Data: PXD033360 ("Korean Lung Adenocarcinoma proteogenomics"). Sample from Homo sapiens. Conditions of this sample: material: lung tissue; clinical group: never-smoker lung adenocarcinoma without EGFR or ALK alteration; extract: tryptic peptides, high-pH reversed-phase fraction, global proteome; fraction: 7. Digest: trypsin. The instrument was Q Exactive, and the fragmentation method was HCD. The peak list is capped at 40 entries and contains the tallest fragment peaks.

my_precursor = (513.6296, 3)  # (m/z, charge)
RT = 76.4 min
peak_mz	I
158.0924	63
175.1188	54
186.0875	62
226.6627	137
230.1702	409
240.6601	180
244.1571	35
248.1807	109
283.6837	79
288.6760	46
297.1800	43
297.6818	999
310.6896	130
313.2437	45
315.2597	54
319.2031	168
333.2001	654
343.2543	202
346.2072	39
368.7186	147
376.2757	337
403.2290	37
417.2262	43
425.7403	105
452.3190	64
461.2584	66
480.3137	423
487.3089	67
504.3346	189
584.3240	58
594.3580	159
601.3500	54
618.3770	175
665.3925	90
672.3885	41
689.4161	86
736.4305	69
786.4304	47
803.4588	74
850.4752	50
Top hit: (+229.16)-LHNAANANQK(+229.16) (near certain)
Molecular formula: C60[13C]8H113N19[15N]2O19
Error: -4.0 ppm
Intensity explained: 85%
Cleavages seen: 9 of 9
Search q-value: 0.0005
Source protein: CCR4-NOT transcription complex subunit 3 (CNOT3, O75175)
Stretches of unproven order: none
Labelled peaks:
internal NA-CO: 158.09
internal NA: 186.09
cleaved tag: 230.17
b2^2: 240.66
y2-NH3^2: 244.16
b3-H2O^2: 288.68
b3^2: 297.68
a1: 315.26
b4^2: 333.20
b1: 343.25
b5^2: 368.72
y1: 376.28
b6-NH3^2: 417.23
b6^2: 425.74
a2: 452.32
b7^2: 461.26
b2: 480.31
y2-NH3: 487.31
y2: 504.33
b3: 594.36
y3-NH3: 601.35
y3: 618.38
b4: 665.39
y4-NH3: 672.39
y4: 689.42
b5: 736.43
y5-NH3: 786.43
y5: 803.46
b6: 850.48